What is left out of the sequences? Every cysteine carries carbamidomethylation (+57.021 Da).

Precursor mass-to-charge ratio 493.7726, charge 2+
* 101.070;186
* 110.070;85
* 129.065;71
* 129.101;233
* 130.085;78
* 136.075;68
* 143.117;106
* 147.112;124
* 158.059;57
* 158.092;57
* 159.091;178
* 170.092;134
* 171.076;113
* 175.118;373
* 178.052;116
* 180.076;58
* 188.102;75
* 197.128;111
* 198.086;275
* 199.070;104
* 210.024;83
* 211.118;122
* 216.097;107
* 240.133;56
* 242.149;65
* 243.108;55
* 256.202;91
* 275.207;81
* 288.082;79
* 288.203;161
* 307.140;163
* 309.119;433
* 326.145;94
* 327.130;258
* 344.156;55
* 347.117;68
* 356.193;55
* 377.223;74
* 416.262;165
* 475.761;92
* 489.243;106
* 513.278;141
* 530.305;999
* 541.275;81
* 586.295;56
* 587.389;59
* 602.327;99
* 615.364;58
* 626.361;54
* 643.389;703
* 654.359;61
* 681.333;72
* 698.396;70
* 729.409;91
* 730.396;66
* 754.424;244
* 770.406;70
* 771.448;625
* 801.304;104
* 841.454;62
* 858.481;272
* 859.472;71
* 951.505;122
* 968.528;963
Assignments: 101.070 is a1, 158.092 is y1-NH3, 175.118 is y1, 188.102 is a2, 198.086 is b2-H2O, 199.070 is b2-NH3, 216.097 is b2, 242.149 is internal QI, 243.108 is internal NQ, 288.203 is y2, 326.145 is b3-H2O, 327.130 is b3-NH3, 344.156 is b3, 356.193 is internal QIN, 416.262 is y3, 513.278 is y4-NH3, 530.305 is y4, 626.361 is y5-NH3, 643.389 is y5, 681.333 is b6-H2O, 754.424 is y6-NH3, 771.448 is y6, 841.454 is y7-NH3, 858.481 is y7
Shortlist:
  QSQINQIR [very strong]
PTMs: none
Calculated mass: 985.5305 Da
Matched intensity: 51%
Cleavages seen: 7 of 7
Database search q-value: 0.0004
Protein: ATP-dependent RNA helicase DDX50 (Ddx50, Q99MJ9)
Location: 247-254
Organism: Mus musculus
Observed mass: 985.531 Da
Termini: one end was not made by the enzyme

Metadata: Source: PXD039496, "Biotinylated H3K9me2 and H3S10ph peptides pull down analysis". The sample comes from Mus musculus. Sample details: strain: EGFP-SSC cell line; material: spermatogonial stem cell lysate; treatment: H3S10ph peptide bait; time: 48 h differentiation co-culture; extract: biotin-streptavidin peptide pull-down, on-bead digest. Proteolytic enzyme: trypsin. Mass spectrometer used: Orbitrap Fusion Lumos. Fragments with a clear isotope pattern were recalculated as singly charged ions.